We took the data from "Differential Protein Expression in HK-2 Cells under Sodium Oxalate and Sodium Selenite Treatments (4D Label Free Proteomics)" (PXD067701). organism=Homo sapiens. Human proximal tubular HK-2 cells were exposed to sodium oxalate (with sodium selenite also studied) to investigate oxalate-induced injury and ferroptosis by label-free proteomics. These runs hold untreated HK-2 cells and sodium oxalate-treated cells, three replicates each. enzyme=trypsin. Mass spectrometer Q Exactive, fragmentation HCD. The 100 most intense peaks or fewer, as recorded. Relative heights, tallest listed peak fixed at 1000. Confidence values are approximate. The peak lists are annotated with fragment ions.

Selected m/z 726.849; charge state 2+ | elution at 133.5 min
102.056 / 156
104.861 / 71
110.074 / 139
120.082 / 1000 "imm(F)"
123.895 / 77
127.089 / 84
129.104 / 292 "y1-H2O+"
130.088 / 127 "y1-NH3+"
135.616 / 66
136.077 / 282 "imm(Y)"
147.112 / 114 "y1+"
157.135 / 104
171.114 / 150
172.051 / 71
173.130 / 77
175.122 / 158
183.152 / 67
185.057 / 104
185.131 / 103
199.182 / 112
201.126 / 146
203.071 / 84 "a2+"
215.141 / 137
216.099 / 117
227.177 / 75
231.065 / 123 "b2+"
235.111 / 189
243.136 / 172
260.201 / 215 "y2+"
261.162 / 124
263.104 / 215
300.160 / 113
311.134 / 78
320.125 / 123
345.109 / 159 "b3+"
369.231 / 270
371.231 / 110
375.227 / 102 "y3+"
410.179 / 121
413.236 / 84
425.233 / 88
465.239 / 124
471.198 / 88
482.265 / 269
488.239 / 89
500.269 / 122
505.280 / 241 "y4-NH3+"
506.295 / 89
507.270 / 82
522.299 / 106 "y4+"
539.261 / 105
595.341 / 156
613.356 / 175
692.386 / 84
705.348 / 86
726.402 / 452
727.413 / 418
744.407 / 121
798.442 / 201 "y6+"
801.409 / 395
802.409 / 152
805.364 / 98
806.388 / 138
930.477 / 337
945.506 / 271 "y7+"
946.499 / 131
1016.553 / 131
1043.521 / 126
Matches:
* DDNYFYLFDLK [near certain]
Modifications: none
Share of listed intensity explained: 30%
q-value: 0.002
Protein's organism: Homo sapiens
Observed mass: 1451.683 Da
Specificity: one end was not made by the enzyme
Stretches of unproven order: Y6-L7